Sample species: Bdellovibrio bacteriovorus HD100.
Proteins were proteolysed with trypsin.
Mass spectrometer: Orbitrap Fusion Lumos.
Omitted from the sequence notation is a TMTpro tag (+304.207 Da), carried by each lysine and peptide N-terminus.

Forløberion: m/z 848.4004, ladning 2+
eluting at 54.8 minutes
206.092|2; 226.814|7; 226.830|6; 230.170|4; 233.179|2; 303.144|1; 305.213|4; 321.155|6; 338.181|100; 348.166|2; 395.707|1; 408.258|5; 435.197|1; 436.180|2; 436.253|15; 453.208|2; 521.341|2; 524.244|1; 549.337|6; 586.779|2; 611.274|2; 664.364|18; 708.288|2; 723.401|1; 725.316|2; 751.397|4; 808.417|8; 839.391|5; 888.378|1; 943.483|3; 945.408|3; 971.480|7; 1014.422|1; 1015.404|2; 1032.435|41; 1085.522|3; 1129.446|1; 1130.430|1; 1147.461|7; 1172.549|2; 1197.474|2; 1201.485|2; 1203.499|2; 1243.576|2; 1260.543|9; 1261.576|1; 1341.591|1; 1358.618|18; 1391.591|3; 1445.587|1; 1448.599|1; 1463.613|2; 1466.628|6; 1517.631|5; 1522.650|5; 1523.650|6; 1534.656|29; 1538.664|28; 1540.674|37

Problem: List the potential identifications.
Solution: MLDSGYNSADYR [99%]

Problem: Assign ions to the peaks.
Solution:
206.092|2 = ?; 226.814|7 = ?; 226.830|6 = ?; 230.170|4 = ?; 233.179|2 = ?; 303.144|1 = ?; 305.213|4 = intact tag; 321.155|6 = y2-NH3+; 338.181|100 = y2+; 348.166|2 = ?; 395.707|1 = ?; 408.258|5 = a1+; 435.197|1 = y3-H2O+; 436.180|2 = y3-NH3+; 436.253|15 = b1+; 453.208|2 = y3+; 521.341|2 = a2+; 524.244|1 = y4+; 549.337|6 = b2+; 586.779|2 = ?; 611.274|2 = y5+; 664.364|18 = b3+; 708.288|2 = y6-NH3+; 723.401|1 = a4+; 725.316|2 = y6+; 751.397|4 = b4+; 808.417|8 = b5+; 839.391|5 = precursor-H2O++; 888.378|1 = y7+; 943.483|3 = a6+; 945.408|3 = y8+; 971.480|7 = b6+; 1014.422|1 = y9-H2O+; 1015.404|2 = y9-NH3+; 1032.435|41 = y9+; 1085.522|3 = b7+; 1129.446|1 = y10-H2O+; 1130.430|1 = y10-NH3+; 1147.461|7 = y10+; 1172.549|2 = b8+; 1197.474|2 = ?; 1201.485|2 = ?; 1203.499|2 = ?; 1243.576|2 = ?; 1260.543|9 = y11+; 1261.576|1 = ?; 1341.591|1 = b10-NH3+; 1358.618|18 = b10+; 1391.591|3 = ?; 1445.587|1 = ?; 1448.599|1 = ?; 1463.613|2 = ?; 1466.628|6 = ?; 1517.631|5 = ?; 1522.650|5 = ?; 1523.650|6 = ?; 1534.656|29 = ?; 1538.664|28 = ?; 1540.674|37 = ?

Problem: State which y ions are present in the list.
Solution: y2, y3, y4, y5, y6, y7, y8, y9, y10 and y11.

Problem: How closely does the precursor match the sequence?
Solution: We calculate m/z 848.4020, so the error is -1.9 ppm.

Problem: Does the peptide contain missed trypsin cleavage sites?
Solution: Missed cleavages: none.